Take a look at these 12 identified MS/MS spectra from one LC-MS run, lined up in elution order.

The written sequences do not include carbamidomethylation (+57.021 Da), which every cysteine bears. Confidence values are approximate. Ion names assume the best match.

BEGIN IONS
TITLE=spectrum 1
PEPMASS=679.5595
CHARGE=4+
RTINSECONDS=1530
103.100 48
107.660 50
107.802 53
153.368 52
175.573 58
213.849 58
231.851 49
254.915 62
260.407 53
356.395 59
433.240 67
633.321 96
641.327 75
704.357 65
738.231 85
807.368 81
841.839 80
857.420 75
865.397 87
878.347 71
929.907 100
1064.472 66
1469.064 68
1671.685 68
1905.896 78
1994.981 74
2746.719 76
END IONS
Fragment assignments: 433.240 = y4; 633.321 = y6; 704.357 = y7; 865.397 = y18^2; 929.907 = y19^2; 641.327 = b7; 857.420 = b9; 807.368 = b17^2; 1064.472 = y22-18^2
Proposed peptide: KAQGGQASEEGADRNGGPGEDAAEGQTK
Confidence in the match: 0.90
Molecular formula: C106H171N37O47 | Calculated monoisotopic mass: 2714.2128 Da | Residues the ladder does not order: K1-A7, S8-E9, G11-G17, P18-D21, A23-E24, G25-K28

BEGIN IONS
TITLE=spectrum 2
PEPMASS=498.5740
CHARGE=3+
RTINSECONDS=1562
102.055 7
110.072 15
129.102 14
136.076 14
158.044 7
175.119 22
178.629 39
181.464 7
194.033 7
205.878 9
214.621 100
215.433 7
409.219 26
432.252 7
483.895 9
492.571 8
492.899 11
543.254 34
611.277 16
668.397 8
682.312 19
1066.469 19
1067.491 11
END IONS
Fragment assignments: 175.119 = y1; 409.219 = y3; 611.277 = y5; 682.312 = y6; 1066.469 = y10; 214.621 = b3^2; 543.254 = b10^2; 1067.491 = b10-18; 492.571 = prec-18^3; 492.899 = prec-17^3; 102.055 = E immonium; 136.076 = Y immonium
Proposed peptide: RRDPTGEASDAYR
Confidence in the match: 0.90
Molecular formula: C60H96N22O23 | Calculated monoisotopic mass: 1492.7019 Da | Residues the ladder does not order: R1-D3, P4-E7, S9-D10, A11-Y12

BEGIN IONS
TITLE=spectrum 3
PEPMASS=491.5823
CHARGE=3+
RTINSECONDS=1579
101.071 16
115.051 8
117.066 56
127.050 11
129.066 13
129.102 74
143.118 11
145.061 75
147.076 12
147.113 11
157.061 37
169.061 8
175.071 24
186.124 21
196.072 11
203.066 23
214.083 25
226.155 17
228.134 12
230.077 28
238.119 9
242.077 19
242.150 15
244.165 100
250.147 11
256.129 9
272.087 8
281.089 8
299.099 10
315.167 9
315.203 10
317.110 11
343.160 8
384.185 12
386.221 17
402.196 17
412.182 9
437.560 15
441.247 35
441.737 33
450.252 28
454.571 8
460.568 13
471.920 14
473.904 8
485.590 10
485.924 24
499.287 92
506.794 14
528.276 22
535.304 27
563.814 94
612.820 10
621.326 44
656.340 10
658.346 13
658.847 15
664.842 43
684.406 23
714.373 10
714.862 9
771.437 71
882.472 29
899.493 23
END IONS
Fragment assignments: 147.113 = y1; 244.165 = y2; 315.203 = y3; 499.287 = y5; 250.147 = y5^2; 684.406 = y7; 771.437 = y8; 386.221 = y8^2; 899.493 = y9; 450.252 = y9^2; 506.794 = y10^2; 535.304 = y11^2; 563.814 = y12^2; 621.326 = y13^2; 664.842 = y14^2; 145.061 = b2; 129.102 = y1-18; 226.155 = y2-18; 882.472 = y9-17; 441.247 = y9-18^2; 441.737 = y9-17^2; 612.820 = y13-17^2; 127.050 = b2-18; 214.083 = b3-18; 117.066 = a2; 115.051 = int GG; 147.076 = int SS-28; 157.061 = int SS-18; 175.071 = int SS; 186.124 = int GK; 203.066 = int SD; 228.134 = int GGL; 230.077 = int DGG; 238.119 = int PSA-18; 242.150 = int LQ; 256.129 = int PSA; 317.110 = int SDGG; 343.160 = int DGGL; 101.071 = Q immonium
Proposed peptide: GSSDGGLQSGKPSAPK
Confidence in the match: 0.99
Molecular formula: C60H101N19O24 | Calculated monoisotopic mass: 1471.7267 Da | Residues the ladder does not order: G1-S2, G10-K11, P12-S13

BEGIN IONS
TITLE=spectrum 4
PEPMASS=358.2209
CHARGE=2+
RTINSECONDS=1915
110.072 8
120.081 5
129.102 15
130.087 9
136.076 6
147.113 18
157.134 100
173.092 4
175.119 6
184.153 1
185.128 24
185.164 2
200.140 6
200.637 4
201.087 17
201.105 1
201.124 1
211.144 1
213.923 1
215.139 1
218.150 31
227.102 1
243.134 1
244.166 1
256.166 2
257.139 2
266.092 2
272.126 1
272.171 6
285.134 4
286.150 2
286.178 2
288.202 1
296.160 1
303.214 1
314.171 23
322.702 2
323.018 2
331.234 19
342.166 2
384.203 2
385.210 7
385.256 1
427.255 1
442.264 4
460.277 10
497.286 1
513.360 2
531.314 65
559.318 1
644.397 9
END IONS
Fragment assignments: 147.113 = y1; 218.150 = y2; 331.234 = y3; 460.277 = y4; 531.314 = y5; 644.397 = y6; 322.702 = y6^2; 185.128 = b2; 256.166 = b3; 385.210 = b4; 129.102 = y1-18; 130.087 = y1-17; 200.140 = y2-18; 201.124 = y2-17; 442.264 = y4-18; 157.134 = a2; 173.092 = int AE-28; 201.087 = int AE; 215.139 = int EI-28; 243.134 = int EI; 296.160 = int LAE-18; 314.171 = int LAE; 427.255 = int LAEI
Proposed peptide: ALAEIAK
Confidence in the match: 0.99
Molecular formula: C32H58N8O10 | Calculated monoisotopic mass: 714.4276 Da | Residues the ladder does not order: none

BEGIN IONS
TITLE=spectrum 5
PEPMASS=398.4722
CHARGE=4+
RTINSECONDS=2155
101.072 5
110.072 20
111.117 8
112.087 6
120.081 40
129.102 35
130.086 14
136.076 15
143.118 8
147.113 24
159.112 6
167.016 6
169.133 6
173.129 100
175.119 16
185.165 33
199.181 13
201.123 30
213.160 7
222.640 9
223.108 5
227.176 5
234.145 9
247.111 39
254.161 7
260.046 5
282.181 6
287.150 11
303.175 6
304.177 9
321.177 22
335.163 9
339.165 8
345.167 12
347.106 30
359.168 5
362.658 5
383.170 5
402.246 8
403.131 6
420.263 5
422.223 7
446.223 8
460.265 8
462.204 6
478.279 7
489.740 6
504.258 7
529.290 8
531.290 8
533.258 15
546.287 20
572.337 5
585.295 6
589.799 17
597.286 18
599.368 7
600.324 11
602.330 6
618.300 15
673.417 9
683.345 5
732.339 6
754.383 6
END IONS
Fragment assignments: 147.113 = y1; 546.287 = y5; 683.345 = y6; 754.383 = y7; 446.223 = y8^2; 489.740 = y9^2; 533.258 = y10^2; 589.799 = y11^2; 213.160 = b2; 129.102 = y1-18; 130.086 = y1-17; 282.181 = b3-18; 185.165 = a2; 383.170 = int SSHA; 101.072 = Q immonium; 110.072 = H immonium
Proposed peptide: IVSLLSSHAHPSSQK
Confidence in the match: 0.99
Molecular formula: C69H115N21O22 | Calculated monoisotopic mass: 1589.8526 Da | Residues the ladder does not order: I1-V2, S3-L4, P11-Q14

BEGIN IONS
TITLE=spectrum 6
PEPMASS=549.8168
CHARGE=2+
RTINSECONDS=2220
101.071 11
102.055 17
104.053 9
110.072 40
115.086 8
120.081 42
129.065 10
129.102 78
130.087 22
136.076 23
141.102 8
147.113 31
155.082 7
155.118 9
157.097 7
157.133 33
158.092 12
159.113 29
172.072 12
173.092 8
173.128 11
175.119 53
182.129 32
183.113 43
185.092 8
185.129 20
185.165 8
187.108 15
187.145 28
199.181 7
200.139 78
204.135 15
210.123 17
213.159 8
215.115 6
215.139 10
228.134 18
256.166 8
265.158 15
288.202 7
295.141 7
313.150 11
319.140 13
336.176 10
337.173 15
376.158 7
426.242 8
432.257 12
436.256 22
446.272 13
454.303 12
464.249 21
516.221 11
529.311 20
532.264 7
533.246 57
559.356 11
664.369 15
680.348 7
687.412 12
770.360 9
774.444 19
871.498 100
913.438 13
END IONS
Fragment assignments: 175.119 = y1; 446.272 = y4; 559.356 = y5; 687.412 = y6; 774.444 = y7; 871.498 = y8; 436.256 = y8^2; 228.134 = b2; 158.092 = y1-17; 210.123 = b2-18; 101.071 = a1; 200.139 = a2; 295.141 = int PSQ-18; 313.150 = int PSQ
Proposed peptide: QVPSQIAVTR
Confidence in the match: 0.99
Molecular formula: C47H83N15O15 | Calculated monoisotopic mass: 1097.6193 Da | Residues the ladder does not order: Q1-V2, A7-T9

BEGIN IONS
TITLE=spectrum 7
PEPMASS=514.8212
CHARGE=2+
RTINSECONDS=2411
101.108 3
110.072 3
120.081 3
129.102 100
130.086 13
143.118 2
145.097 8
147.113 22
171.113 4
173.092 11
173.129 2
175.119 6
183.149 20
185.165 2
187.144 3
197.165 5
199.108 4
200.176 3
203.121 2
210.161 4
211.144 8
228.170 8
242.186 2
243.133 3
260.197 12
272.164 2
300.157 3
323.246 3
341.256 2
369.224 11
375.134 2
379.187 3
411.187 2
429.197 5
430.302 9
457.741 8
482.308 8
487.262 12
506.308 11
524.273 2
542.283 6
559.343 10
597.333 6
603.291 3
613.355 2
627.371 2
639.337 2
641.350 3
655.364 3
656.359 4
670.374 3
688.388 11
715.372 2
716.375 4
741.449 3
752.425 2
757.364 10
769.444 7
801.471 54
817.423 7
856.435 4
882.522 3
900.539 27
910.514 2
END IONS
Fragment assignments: 147.113 = y1; 260.197 = y2; 430.302 = y4; 559.343 = y5; 688.388 = y6; 801.471 = y7; 900.539 = y8; 228.170 = b2; 341.256 = b3; 656.359 = b6; 769.444 = b7; 882.522 = b8; 129.102 = y1-18; 130.086 = y1-17; 242.186 = y2-18; 670.374 = y6-18; 210.161 = b2-18; 211.144 = b2-17; 323.246 = b3-18; 639.337 = b6-17; 752.425 = b7-17; 101.108 = a1; 200.176 = a2; 741.449 = a7; 506.308 = prec-17^2; 143.118 = int GL-28; 171.113 = int GL; 243.133 = int LE; 300.157 = int EGL; 429.197 = int LEEG
Proposed peptide: KVLEEGLLK
Confidence in the match: 0.99
Molecular formula: C47H85N11O14 | Calculated monoisotopic mass: 1027.6277 Da | Residues the ladder does not order: none

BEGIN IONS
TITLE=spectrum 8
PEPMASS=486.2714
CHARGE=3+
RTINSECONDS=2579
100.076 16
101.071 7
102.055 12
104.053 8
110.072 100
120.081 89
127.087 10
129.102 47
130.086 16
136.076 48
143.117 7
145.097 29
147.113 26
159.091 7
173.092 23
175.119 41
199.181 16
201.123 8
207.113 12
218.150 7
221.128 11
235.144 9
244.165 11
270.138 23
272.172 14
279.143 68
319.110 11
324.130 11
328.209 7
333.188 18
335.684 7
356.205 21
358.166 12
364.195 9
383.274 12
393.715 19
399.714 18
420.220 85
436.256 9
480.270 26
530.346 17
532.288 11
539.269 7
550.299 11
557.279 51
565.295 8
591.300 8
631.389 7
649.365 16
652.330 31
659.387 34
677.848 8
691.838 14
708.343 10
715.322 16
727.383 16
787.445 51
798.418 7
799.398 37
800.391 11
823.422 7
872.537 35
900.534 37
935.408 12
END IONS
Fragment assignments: 175.119 = y1; 333.188 = y3; 420.220 = y4; 557.279 = y5; 279.143 = y5^2; 335.684 = y6^2; 727.383 = y7; 364.195 = y7^2; 798.418 = y8; 399.714 = y8^2; 383.274 = b3; 530.346 = b4; 659.387 = b5; 787.445 = b7; 900.534 = b8; 539.269 = y5-18; 270.138 = y5-18^2; 127.087 = b2-17^2; 631.389 = a5; 872.537 = a8; 480.270 = prec-18^3; 102.055 = E immonium; 110.072 = H immonium; 120.081 = F immonium
Proposed peptide: RLLFEAGLHSSAR
Confidence in the match: 0.99
Molecular formula: C64H105N21O18 | Calculated monoisotopic mass: 1455.7946 Da | Residues the ladder does not order: R1-L3, S11-A12

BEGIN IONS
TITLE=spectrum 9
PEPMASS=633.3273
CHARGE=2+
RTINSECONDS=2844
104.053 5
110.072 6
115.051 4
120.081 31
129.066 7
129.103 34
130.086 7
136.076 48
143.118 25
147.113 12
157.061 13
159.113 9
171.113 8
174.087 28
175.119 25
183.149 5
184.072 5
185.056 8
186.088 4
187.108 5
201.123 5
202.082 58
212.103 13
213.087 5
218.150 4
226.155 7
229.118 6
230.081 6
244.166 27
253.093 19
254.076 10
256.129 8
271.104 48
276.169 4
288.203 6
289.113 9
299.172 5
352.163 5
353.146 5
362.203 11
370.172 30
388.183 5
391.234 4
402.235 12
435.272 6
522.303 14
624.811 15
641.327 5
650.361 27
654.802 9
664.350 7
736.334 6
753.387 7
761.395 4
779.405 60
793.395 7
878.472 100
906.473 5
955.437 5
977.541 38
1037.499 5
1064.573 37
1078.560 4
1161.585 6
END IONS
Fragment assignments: 175.119 = y1; 288.203 = y2; 435.272 = y3; 522.303 = y4; 650.361 = y5; 779.405 = y6; 878.472 = y7; 977.541 = y8; 1064.573 = y9; 202.082 = b2; 289.113 = b3; 388.183 = b4; 761.395 = y6-18; 184.072 = b2-18; 185.056 = b2-17; 271.104 = b3-18; 370.172 = b4-18; 174.087 = a2; 624.811 = prec-17^2; 159.113 = int SV-28; 187.108 = int SV; 201.123 = int VE-28; 229.118 = int VE; 120.081 = F immonium
Proposed peptide: NSSVVEQSFLR
Confidence in the match: 0.99
Molecular formula: C54H88N16O19 | Calculated monoisotopic mass: 1264.6412 Da | Residues the ladder does not order: N1-S2

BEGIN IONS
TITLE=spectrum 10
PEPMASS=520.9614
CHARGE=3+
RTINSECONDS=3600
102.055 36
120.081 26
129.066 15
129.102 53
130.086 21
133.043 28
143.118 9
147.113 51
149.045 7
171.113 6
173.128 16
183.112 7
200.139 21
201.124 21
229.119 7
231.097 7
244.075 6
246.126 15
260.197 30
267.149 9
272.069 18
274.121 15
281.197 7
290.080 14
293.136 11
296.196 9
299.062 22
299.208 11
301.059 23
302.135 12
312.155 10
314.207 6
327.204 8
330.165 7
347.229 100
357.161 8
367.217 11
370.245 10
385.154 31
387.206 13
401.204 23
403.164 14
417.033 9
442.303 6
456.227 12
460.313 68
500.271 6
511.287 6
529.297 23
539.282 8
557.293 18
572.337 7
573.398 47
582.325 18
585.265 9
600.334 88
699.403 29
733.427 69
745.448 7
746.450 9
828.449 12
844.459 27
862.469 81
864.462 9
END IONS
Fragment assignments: 147.113 = y1; 260.197 = y2; 347.229 = y3; 460.313 = y4; 573.398 = y5; 733.427 = y6; 367.217 = y6^2; 862.469 = y7; 200.139 = b2; 299.208 = b3; 529.297 = b5; 600.334 = b6; 699.403 = b7; 828.449 = b8; 129.102 = y1-18; 130.086 = y1-17; 442.303 = y4-18; 844.459 = y7-18; 183.112 = b2-17; 281.197 = b3-18; 511.287 = b5-18; 582.325 = b6-18; 572.337 = a6; 143.118 = int AV-28; 171.113 = int AV; 173.128 = int VT-28; 201.124 = int VT; 229.119 = int VE; 231.097 = int TE; 246.126 = int CL-28; 272.069 = int EC-18; 274.121 = int CL; 290.080 = int EC; 296.196 = int LLS-18; 302.135 = int TEA; 312.155 = int VTE-18; 314.207 = int LLS; 330.165 = int VTE; 385.154 = int ECL-18; 387.206 = int CLL; 401.204 = int VTEA; 403.164 = int ECL; 102.055 = E immonium; 133.043 = C(cam) immonium
Proposed peptide: AKVTEAVECLLSLK
Confidence in the match: 0.99
Molecular formula: C68H121N17O22S | Calculated monoisotopic mass: 1559.8593 Da | Residues the ladder does not order: A1-K2, T4-E5

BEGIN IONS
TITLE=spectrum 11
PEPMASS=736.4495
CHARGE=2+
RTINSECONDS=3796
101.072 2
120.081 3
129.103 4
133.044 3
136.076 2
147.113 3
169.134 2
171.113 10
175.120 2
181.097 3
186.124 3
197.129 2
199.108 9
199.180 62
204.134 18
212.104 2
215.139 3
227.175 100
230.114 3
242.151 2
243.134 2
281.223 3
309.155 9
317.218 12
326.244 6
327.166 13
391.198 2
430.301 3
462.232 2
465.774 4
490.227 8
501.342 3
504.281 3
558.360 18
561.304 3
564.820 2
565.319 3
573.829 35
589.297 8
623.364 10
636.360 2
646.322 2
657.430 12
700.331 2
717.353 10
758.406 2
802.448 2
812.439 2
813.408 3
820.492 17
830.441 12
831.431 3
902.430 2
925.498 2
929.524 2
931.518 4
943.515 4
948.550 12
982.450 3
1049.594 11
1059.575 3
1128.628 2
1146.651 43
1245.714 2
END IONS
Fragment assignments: 147.113 = y1; 204.134 = y2; 317.218 = y3; 430.301 = y4; 501.342 = y5; 558.360 = y6; 657.430 = y7; 820.492 = y8; 948.550 = y9; 1049.594 = y10; 1146.651 = y11; 573.829 = y11^2; 1245.714 = y12; 623.364 = y12^2; 227.175 = b2; 326.244 = b3; 129.103 = y1-18; 186.124 = y2-18; 931.518 = y9-17; 564.820 = y11-18^2; 565.319 = y11-17^2; 199.180 = a2; 169.134 = int VP-28; 171.113 = int IG; 181.097 = int PT-18; 197.129 = int VP; 199.108 = int PT; 212.104 = int TQ-18; 230.114 = int TQ; 242.151 = int GAI; 309.155 = int PTQ-18; 327.166 = int PTQ; 391.198 = int QYV; 490.227 = int PTQY; 589.297 = int PTQYV; 646.322 = int PTQYVG; 101.072 = Q immonium; 136.076 = Y immonium
Proposed peptide: LLVPTQYVGAIIGK
Confidence in the match: 0.99
Molecular formula: C70H118N16O18 | Calculated monoisotopic mass: 1470.8810 Da | Residues the ladder does not order: none

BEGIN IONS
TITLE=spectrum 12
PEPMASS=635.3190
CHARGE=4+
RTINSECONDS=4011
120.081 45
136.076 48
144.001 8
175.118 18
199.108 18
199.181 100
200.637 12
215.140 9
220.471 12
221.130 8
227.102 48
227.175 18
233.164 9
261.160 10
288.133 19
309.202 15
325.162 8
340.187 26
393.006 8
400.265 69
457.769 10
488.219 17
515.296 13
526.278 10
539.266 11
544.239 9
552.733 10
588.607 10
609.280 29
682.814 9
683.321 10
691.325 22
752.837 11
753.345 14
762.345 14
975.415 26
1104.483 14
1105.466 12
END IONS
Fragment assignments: 175.118 = y1; 400.265 = y3; 200.637 = y3^2; 515.296 = y4; 975.415 = y8; 488.219 = y8^2; 1104.483 = y9; 552.733 = y9^2; 609.280 = y10^2; 682.814 = y11^2; 227.175 = b2; 752.837 = y13-18^2; 753.345 = y13-17^2; 199.181 = a2; 199.108 = int PE-28; 227.102 = int PE; 233.164 = int FL-28; 261.160 = int FL; 340.187 = int IPE; 691.325 = int PEISTY; 120.081 = F immonium; 136.076 = Y immonium; 683.321 = y11^2 iso1
Proposed peptide: IIPEISTYVGTFLEGCQDDPKR
Confidence in the match: 0.90
Molecular formula: C112H176N28O37S | Calculated monoisotopic mass: 2537.2472 Da | Residues the ladder does not order: P3-T11, G15-D18, P20-K21

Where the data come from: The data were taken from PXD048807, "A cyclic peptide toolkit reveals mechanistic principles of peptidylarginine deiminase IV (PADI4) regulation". The biological material was derived from Mus musculus. For digestion, trypsin was used. Mass spectrometer Q Exactive, fragmentation HCD.